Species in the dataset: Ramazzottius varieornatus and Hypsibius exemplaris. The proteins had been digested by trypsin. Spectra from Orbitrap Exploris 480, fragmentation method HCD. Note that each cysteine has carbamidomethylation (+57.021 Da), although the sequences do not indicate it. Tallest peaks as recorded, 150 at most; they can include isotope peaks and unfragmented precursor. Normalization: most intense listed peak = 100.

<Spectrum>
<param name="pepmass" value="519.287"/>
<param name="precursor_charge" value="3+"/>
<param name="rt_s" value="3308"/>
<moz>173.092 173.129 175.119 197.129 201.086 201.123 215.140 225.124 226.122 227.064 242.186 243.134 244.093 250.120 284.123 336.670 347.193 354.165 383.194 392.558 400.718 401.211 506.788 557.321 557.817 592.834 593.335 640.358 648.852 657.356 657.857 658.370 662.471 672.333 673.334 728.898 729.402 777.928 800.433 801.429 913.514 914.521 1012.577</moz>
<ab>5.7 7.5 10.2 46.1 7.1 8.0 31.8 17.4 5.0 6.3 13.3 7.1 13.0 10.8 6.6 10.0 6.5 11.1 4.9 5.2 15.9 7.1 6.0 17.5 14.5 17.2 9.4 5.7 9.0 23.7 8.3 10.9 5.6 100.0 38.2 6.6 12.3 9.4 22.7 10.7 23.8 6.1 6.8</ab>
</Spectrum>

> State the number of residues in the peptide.
Residue count: 14.

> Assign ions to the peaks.
y1+ at 175.119; y6+ at 672.333; y6++ at 336.670; y7+ at 800.433; y7++ at 400.718; y8+ at 913.514; y9+ at 1012.577; y9++ at 506.788; y10++ at 557.321; y11++ at 592.834; y12++ at 657.356; b2+ at 243.134; y12-NH3++ at 648.852; b2-H2O+ at 225.124; b3-H2O+ at 354.165; a2+ at 215.140; internal-AT at 173.092; internal-TV-CO at 173.129; internal-EA at 201.086; internal-TV at 201.123; internal-LK at 242.186; y11++ isotope at 593.335; y12++ isotope at 657.857; y6+ isotope at 673.334; y7+ isotope at 801.429; y8+ isotope at 914.521

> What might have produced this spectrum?
ELEATVLKPAEAER, high, 90%

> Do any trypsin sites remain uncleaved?
The peptide contains none.

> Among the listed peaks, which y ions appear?
y1, y6, y7, y8, y9, y10, y11 and y12.